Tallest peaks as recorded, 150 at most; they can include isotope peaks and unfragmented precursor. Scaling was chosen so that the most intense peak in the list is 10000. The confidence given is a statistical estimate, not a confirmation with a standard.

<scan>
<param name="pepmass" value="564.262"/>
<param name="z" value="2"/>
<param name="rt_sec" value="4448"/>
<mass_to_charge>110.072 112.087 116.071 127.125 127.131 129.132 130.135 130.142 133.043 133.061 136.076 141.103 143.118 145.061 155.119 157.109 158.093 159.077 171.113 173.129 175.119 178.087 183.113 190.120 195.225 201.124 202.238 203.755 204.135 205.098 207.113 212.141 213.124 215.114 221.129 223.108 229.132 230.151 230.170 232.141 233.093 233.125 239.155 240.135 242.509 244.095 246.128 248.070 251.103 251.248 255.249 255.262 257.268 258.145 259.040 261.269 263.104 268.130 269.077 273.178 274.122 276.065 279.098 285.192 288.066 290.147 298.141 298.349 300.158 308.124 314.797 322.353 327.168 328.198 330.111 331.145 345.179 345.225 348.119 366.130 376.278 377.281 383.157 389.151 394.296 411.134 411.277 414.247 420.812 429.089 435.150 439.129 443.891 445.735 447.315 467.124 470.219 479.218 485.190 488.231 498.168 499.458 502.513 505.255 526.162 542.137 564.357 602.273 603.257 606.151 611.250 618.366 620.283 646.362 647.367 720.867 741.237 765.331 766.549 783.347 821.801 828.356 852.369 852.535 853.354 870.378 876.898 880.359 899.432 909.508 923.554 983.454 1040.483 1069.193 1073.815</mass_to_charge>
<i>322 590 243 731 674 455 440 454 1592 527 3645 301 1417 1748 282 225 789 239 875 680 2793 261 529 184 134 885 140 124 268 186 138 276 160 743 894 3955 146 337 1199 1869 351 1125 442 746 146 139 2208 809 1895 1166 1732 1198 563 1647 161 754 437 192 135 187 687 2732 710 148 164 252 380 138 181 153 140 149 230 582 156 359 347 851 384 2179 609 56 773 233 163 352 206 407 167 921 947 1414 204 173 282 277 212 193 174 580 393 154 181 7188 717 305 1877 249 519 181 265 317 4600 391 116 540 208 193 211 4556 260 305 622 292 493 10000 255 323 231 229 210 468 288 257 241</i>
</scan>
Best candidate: SGLSYDC[Carbamidomethyl]IGR - 0.99
PTMs: carbamidomethylation on C7; Calculated monoisotopic mass: 1126.5077 Da; Intensity explained: 71%; Bonds covered: 9 of 9; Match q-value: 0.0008; Measured neutral mass: 1126.509 Da; Residues whose order the peaks leave open: none
Ions assigned:
imm. R-17	112.087
reporter ion	127.125
reporter ion	127.131
reporter ion	129.132
reporter ion	130.135
reporter ion	130.142
imm. C(cam)	133.043
imm. Y	136.076
GL-28 internal	143.118
b2	145.061
y1-18	157.109
y1-17	158.093
GL internal	171.113
LS-28 internal	173.129
y1	175.119
LS-18 internal	183.113
LS internal	201.124
y2-17	215.114
SY-28 internal	223.108
a3	230.151
y2	232.141
SY-18 internal	233.093
b3-18	240.135
C[Carbamidomethyl]I-28 internal	246.128
DC[Carbamidomethyl]-28 internal	248.070
SY internal	251.103
b3	258.145
C[Carbamidomethyl]I internal	274.122
DC[Carbamidomethyl] internal	276.065
YD internal	279.098
b4-18	327.168
y3-17	328.198
C[Carbamidomethyl]IG internal	331.145
b4	345.179
y3	345.225
SYD-18 internal	348.119
SYD internal	366.130
DC[Carbamidomethyl]I internal	389.151
YDC[Carbamidomethyl] internal	439.129
LSYD internal	479.218
y4-17	488.231
y4	505.255
SYDC[Carbamidomethyl] internal	526.162
y5-18	602.273
y5-17	603.257
y5	620.283
y6-18	765.331
y6	783.347
y7-18	852.369
y7-17	853.354
y7	870.378
y9	1040.483

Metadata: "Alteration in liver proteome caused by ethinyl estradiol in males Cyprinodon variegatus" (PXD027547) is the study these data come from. The sample was sourced from Cyprinodon variegatus. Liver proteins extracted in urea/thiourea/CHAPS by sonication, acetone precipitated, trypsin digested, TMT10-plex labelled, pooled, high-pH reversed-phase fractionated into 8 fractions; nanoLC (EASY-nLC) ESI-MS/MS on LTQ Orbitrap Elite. Protease: trypsin. These spectra were measured on LTQ Orbitrap Elite.